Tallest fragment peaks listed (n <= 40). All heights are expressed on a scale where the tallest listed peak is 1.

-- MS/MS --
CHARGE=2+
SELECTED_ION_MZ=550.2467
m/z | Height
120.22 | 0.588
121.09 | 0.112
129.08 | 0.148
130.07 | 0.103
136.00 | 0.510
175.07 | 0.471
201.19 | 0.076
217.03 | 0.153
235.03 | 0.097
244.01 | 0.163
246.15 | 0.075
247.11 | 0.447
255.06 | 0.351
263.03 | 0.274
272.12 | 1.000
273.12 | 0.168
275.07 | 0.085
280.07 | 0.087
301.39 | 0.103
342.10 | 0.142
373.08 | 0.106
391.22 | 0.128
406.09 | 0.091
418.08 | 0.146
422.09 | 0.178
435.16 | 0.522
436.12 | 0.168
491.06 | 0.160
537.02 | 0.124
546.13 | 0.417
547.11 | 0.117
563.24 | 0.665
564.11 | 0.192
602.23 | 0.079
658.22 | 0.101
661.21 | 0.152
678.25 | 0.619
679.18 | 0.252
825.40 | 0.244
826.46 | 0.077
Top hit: [Ammonia-loss]-QYFDQYPR
Est. probability: 99%
Molecular formula: C52H66N12O15
Precursor error: +1.6 ppm
Share of listed intensity explained: 70%
Backbone bonds with an ion: 6 of 7
Residues whose order the peaks leave open: Q1-Y2
Labelled peaks: 120.22 F immonium; 136.00 Y immonium; 175.07 y1; 247.11 a2; 255.06 y2-17; 272.12 y2; 275.07 b2; 418.08 y3-17; 422.09 b3; 435.16 y3; 436.12 y3 iso1; 537.02 b4; 563.24 y4; 564.11 y4 iso1; 661.21 y5-17; 678.25 y5; 679.18 y5 iso1; 825.40 y6; 826.46 y6 iso1

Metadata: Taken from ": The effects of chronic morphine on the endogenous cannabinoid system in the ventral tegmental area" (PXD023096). The sample material stems from Rattus norvegicus. Conditions of this sample: strain: Sprague Dawley; material: ventral tegmental area tissue; extract: RIPA lysate, SDS-PAGE in-gel trypsin digest. MS instrument: Orbitrap Fusion Lumos. Fragment m/z values are accurate only to about 0.5.